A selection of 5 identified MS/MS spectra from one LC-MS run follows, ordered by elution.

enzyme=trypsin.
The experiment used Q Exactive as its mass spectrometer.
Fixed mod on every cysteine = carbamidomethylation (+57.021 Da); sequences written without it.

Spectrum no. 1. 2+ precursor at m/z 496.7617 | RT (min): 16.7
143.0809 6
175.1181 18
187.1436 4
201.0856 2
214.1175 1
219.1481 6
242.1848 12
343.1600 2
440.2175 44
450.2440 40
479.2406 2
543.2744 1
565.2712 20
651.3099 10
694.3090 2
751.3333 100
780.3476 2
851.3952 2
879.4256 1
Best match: LKGEDFQR, almost certain, 99%
Interpreted peaks:
mz,ion
175.1181,y1
242.1848,b2
440.2175,y7 2+
450.2440,y3
543.2744,b5
565.2712,y4
694.3090,y5
751.3333,y6
879.4256,y7

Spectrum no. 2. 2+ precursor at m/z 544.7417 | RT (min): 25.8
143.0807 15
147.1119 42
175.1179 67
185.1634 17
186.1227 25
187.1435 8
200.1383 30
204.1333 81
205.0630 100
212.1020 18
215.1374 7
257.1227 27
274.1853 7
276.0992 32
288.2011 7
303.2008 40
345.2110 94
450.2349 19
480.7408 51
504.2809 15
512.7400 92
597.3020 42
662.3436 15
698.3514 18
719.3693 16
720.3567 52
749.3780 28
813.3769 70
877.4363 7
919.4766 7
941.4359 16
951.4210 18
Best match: M[Oxidation]GADTFM[Oxidation]VGK, almost certain, 99%
Interpreted peaks:
mz,ion
147.1119,y1
186.1227,y2-H2O
204.1333,y2
205.0630,b2
212.1020,b3-CH4SO
276.0992,b3
303.2008,y3
450.2349,y4
512.7400,precursor-CH4SO 2+
597.3020,y5
698.3514,y6
749.3780,y7-CH4SO
813.3769,y7
877.4363,y9-CH4SO
941.4359,y9

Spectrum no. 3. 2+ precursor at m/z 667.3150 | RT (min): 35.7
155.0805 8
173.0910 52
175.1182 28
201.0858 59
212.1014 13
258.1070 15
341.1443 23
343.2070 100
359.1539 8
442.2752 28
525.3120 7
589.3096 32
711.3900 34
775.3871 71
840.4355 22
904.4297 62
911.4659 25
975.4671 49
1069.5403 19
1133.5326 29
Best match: AEGTAEWM[Oxidation]VPAR, almost certain, 99%
Interpreted peaks:
mz,ion
173.0910,a2
175.1182,y1
201.0858,b2
258.1070,b3
341.1443,b4-H2O
343.2070,y3
359.1539,b4
442.2752,y4
525.3120,y5-CH4SO
589.3096,y5
711.3900,y6-CH4SO
775.3871,y6
840.4355,y7-CH4SO
904.4297,y7
911.4659,y8-CH4SO
975.4671,y8
1069.5403,y10-CH4SO
1133.5326,y10

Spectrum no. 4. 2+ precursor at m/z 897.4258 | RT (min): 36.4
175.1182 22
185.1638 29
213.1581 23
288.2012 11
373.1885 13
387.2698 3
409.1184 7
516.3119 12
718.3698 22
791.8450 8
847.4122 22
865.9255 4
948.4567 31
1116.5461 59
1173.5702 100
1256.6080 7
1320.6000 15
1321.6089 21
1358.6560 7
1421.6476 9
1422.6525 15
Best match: IVCTM[Oxidation]GPATESDEVLR, almost certain, 99%
Interpreted peaks:
mz,ion
175.1182,y1
185.1638,a2
213.1581,b2
288.2012,y2
373.1885,b3
387.2698,y3
409.1184,int. CTM[Oxidation]
516.3119,y4
718.3698,y6
847.4122,y7
948.4567,y8
1116.5461,y10
1173.5702,y11
1256.6080,y12-CH4SO
1320.6000,y12
1321.6089,y12 isotope
1421.6476,y13
1422.6525,y13 isotope

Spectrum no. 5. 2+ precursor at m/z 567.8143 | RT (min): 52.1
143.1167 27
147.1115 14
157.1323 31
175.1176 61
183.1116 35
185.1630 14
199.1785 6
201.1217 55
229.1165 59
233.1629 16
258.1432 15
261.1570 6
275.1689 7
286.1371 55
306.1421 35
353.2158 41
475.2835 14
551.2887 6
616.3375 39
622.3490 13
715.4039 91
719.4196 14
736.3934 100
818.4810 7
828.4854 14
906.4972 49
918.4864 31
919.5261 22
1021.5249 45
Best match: LDGINFSIQK, almost certain, 99%
Interpreted peaks:
mz,ion
147.1115,y1
201.1217,a2
229.1165,b2
258.1432,a3
275.1689,y2
286.1371,b3
475.2835,y4
622.3490,y5
736.3934,y6
906.4972,y8
1021.5249,y9